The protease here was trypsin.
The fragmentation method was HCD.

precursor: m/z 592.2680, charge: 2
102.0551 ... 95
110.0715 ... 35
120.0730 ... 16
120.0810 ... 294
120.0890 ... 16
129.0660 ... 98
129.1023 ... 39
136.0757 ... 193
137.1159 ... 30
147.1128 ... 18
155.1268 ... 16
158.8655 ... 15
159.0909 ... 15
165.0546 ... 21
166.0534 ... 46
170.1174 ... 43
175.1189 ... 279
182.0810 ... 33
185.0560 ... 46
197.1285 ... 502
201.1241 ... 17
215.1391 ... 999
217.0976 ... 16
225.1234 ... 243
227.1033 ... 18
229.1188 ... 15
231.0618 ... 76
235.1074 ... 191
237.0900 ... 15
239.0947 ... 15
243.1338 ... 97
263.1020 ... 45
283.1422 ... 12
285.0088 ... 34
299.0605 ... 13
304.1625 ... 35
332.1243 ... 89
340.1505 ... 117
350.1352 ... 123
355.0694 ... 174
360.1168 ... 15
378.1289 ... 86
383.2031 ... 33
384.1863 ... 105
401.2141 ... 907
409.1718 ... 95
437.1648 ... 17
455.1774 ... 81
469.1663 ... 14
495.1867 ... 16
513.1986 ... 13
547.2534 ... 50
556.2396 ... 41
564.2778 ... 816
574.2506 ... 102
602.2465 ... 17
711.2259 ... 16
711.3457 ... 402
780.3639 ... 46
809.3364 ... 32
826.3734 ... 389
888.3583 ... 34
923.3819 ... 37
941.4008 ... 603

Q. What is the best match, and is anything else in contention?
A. EIDN[+0.9840]FYPER, very strong, 99%

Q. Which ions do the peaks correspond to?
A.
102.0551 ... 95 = a1
110.0715 ... 35 = unassigned
120.0730 ... 16 = unassigned
120.0810 ... 294 = F immonium
120.0890 ... 16 = unassigned
129.0660 ... 98 = unassigned
129.1023 ... 39 = unassigned
136.0757 ... 193 = Y immonium
137.1159 ... 30 = unassigned
147.1128 ... 18 = unassigned
155.1268 ... 16 = unassigned
158.8655 ... 15 = unassigned
159.0909 ... 15 = unassigned
165.0546 ... 21 = unassigned
166.0534 ... 46 = unassigned
170.1174 ... 43 = unassigned
175.1189 ... 279 = y1
182.0810 ... 33 = unassigned
185.0560 ... 46 = unassigned
197.1285 ... 502 = unassigned
201.1241 ... 17 = int(ID-28)
215.1391 ... 999 = a2
217.0976 ... 16 = unassigned
225.1234 ... 243 = b2-18
227.1033 ... 18 = int(PE)
229.1188 ... 15 = int(ID)
231.0618 ... 76 = int(DN[+0.9840])
235.1074 ... 191 = int(N[+0.9840]F-28)
237.0900 ... 15 = unassigned
239.0947 ... 15 = unassigned
243.1338 ... 97 = b2
263.1020 ... 45 = int(N[+0.9840]F)
283.1422 ... 12 = unassigned
285.0088 ... 34 = unassigned
299.0605 ... 13 = unassigned
304.1625 ... 35 = y2
332.1243 ... 89 = unassigned
340.1505 ... 117 = b3-18
350.1352 ... 123 = unassigned
355.0694 ... 174 = unassigned
360.1168 ... 15 = unassigned
378.1289 ... 86 = int(DN[+0.9840]F)
383.2031 ... 33 = y3-18
384.1863 ... 105 = y3-17
401.2141 ... 907 = y3
409.1718 ... 95 = unassigned
437.1648 ... 17 = unassigned
455.1774 ... 81 = b4-18
469.1663 ... 14 = unassigned
495.1867 ... 16 = unassigned
513.1986 ... 13 = unassigned
547.2534 ... 50 = y4-17
556.2396 ... 41 = unassigned
564.2778 ... 816 = y4
574.2506 ... 102 = unassigned
602.2465 ... 17 = b5-18
711.2259 ... 16 = unassigned
711.3457 ... 402 = y5
780.3639 ... 46 = unassigned
809.3364 ... 32 = unassigned
826.3734 ... 389 = y6
888.3583 ... 34 = unassigned
923.3819 ... 37 = y7-18
941.4008 ... 603 = y7

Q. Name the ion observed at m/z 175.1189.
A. m/z 175.1189 corresponds to y1, i.e. the last residue (R), charge 1+.

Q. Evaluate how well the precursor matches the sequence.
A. The calculated m/z is 592.2669, so the error is +1.8 ppm.